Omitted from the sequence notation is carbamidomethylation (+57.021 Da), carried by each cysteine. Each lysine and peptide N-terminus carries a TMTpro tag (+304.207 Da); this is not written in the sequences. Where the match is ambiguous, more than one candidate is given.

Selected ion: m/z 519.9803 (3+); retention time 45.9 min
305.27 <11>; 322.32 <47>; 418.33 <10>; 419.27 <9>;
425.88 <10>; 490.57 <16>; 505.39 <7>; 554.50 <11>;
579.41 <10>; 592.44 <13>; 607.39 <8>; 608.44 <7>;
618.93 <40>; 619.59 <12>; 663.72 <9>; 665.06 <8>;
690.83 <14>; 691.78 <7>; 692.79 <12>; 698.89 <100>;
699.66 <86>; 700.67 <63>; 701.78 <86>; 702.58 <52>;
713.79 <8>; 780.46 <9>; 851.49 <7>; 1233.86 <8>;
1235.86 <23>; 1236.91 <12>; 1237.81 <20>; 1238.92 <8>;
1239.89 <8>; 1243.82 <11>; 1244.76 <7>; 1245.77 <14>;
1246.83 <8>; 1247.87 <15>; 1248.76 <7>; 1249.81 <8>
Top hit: LKEQEFR
Conf.: very strong, 98%
Modifications: only the fixed ones | Monoisotopic mass: 1556.9172 Da | Error: +1.2 ppm | Share of listed intensity explained: 20% | Bonds covered: 6 of 6 | Precursor neutral mass: 1556.919 Da | Residues whose order the peaks leave open: none
Peak assignments:
ion	m/z
y2	322.32
b5(2+)	618.93
b3(2+)	490.57
b6(2+)	692.79
y2-NH3	305.27
b4(2+)	554.50
b1	418.33
y4	579.41
b2(2+)	425.88

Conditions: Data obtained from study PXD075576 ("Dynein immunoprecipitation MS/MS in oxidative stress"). Organism: Homo sapiens. Protease for the digest: trypsin. Which instrument and fragmentation? Orbitrap Eclipse and HCD. Fragment m/z values are accurate only to about 0.5.